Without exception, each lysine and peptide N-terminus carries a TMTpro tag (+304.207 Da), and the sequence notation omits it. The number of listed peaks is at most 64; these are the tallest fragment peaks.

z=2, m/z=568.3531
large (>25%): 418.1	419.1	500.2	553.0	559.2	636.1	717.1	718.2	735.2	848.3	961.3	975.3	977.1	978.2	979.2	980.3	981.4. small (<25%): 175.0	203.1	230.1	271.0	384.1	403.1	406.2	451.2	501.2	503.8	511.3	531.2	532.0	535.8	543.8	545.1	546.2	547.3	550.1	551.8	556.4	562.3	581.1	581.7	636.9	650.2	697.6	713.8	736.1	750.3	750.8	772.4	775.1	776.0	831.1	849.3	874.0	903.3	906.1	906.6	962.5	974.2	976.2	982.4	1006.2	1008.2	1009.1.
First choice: TTEVIIR, 0.85; alternatively other, 0.15
Formula: C44[13C]7H91N11[15N]2O15
Calculated mass: 1134.6933 Da
Bond coverage: 5 of 6
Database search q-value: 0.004
Precursor neutral mass: 1134.692 Da
Labelled peaks: y1 at 175.0 | y4 at 500.2 | b1 at 406.2 | b3 at 636.1 | b4 at 735.2 | b5 at 848.3 | b6 at 961.3 | y2-NH3 at 271.0 | y3-NH3 at 384.1 | p-H2O++ at 559.2 | y4 isotope at 501.2 | b4 isotope at 736.1 | b5 isotope at 849.3

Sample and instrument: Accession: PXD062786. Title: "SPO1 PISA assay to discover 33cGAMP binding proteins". Sample organism: Bacillus phage SPO1. Sample details: material: phage-infected cell lysate; extract: soluble protein after heat treatment (PISA); multiplexed conditions: buffer control, 3′3′-cGAMP 200 µM, 3′3′-cGG 200 µM; heat gradient 48–58 °C. The protease used was trypsin. Recorded with CID fragmentation (instrument: Orbitrap Eclipse). Low-resolution MS/MS; allow 0.5 m/z on fragment masses.